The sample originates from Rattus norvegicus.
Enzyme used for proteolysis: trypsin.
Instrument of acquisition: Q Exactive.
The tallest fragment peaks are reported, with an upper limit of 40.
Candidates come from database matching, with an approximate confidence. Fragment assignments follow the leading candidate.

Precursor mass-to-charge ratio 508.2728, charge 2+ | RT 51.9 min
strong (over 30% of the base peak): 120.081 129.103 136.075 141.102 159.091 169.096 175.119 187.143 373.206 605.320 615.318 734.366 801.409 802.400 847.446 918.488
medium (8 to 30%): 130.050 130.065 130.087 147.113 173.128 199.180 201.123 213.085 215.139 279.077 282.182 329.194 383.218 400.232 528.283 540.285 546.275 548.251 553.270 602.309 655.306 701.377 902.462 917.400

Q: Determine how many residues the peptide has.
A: Residue count: 9.

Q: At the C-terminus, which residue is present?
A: The residue is arginine (R).

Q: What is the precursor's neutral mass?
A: Mass (neutral) 1014.531 Da, computed as (m/z − 1.00728) × 2.

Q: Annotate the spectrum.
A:
mz,ion
159.091,imm W
175.119,y1
187.143,a2
215.139,b2
329.194,y3
400.232,y4
528.283,y5
615.318,y6
801.409,y7
902.462,y8

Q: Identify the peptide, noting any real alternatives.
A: ITWSQAPGR
Probability correct: 0.90
Close rivals: PALETESLR, 0.05
More than one sequence is compatible with the scan.

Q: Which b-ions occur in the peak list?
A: b2.

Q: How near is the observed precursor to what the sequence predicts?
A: The theoretical value, m/z 508.2696, yields a relative error of +6.3 ppm.